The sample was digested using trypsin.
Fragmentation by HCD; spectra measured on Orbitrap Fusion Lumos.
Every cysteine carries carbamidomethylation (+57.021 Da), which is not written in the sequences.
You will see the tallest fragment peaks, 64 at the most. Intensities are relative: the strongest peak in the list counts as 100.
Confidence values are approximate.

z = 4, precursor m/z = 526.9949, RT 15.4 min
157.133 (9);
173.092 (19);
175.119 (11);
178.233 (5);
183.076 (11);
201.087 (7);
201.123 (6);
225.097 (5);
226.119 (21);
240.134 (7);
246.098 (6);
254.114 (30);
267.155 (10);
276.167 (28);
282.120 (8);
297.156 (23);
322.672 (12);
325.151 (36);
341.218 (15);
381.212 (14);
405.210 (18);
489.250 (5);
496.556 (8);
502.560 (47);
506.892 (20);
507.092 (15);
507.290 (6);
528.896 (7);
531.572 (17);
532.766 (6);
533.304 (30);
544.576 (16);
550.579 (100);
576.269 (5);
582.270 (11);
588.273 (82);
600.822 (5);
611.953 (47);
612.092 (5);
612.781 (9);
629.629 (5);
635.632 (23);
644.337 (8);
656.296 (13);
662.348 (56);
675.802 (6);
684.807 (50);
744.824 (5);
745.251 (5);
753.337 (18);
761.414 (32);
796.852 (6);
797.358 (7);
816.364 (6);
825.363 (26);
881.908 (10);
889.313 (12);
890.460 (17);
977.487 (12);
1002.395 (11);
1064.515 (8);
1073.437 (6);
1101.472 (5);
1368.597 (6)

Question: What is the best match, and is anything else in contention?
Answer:
#1 EAAALGSHGSCSSEVEKETR (99%)

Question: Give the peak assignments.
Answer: a2 (173.092), y1 (175.119), b2-18 (183.076), b2 (201.087), int SH (225.097), b3-18 (254.114), y4^2 (267.155), y2 (276.167), int GSH (282.120), y5-18^2 (322.672), b4-18 (325.151), y6^2 (381.212), y3 (405.210), y8^2 (489.250), y13^3 (502.560), y14^3 (531.572), y9^2 (532.766), y4 (533.304), y15^3 (550.579), y16^3 (588.273), y17^3 (611.953), y10^2 (612.781), y18^3 (635.632), y5-18 (644.337), y11^2 (656.296), y5 (662.348), y12-18^2 (675.802), y12^2 (684.807), y13-17^2 (744.824), y13^2 (753.337), y6 (761.414), y14^2 (796.852), y14^2 iso1 (797.358), y15-18^2 (816.364), y15^2 (825.363), y16^2 (881.908), y7 (890.460), y8 (977.487), y9 (1064.515), y12 (1368.597)

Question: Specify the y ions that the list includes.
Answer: y1, y2, y3, y4, y5, y6, y7, y8, y9, y10, y11, y12, y13, y14, y15, y16, y17 and y18.